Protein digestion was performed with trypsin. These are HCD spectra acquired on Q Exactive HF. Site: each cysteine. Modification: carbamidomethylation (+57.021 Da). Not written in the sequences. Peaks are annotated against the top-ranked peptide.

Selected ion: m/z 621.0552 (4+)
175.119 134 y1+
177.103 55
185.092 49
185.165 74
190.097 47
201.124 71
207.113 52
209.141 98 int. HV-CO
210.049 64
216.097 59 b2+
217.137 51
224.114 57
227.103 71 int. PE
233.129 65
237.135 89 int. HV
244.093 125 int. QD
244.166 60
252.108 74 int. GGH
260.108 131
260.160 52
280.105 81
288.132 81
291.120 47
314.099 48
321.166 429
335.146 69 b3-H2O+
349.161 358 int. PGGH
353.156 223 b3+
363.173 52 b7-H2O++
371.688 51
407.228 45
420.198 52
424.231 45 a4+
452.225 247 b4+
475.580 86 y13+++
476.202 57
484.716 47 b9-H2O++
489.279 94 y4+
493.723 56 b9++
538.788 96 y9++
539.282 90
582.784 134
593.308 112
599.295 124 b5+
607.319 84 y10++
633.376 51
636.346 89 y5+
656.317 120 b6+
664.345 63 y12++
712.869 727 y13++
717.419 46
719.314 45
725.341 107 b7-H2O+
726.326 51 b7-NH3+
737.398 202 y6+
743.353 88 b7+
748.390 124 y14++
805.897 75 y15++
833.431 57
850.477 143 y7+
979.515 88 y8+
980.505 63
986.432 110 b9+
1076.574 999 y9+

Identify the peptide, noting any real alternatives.
NTHVFGSQDAPGGHPEITFTNVR (confidence 99%)

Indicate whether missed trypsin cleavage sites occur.
Missed cleavages: none.

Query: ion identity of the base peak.
At m/z 1076.574: y9+, corresponding to the last 9 residues (PEITFTNVR), charge 1+.